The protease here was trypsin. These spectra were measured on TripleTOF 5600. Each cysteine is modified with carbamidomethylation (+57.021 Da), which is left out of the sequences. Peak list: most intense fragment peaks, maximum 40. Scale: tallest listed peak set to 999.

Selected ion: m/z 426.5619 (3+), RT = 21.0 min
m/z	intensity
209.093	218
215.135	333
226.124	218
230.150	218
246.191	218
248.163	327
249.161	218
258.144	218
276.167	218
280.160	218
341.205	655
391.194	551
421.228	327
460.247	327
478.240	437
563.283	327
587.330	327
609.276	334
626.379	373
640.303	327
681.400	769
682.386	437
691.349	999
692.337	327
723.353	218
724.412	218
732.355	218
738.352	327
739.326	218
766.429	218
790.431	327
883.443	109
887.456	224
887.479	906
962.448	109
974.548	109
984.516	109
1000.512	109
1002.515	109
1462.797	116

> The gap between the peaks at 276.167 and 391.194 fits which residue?
Gap of 115.027 observed, consistent with residue mass 115.027 for aspartate (D).

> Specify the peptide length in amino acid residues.
Residues: 11.

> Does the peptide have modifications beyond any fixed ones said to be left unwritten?
None.

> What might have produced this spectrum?
FKDPVKEGETK (secure)

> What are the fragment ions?
230.150 → y2-H2O
248.163 → y2
276.167 → b2
391.194 → b3
587.330 → b5
691.349 → y6
790.431 → y7
887.479 → y8
984.516 → y9-H2O
1002.515 → y9

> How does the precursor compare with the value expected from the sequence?
The computed m/z is 426.5627; the error is therefore -1.9 ppm.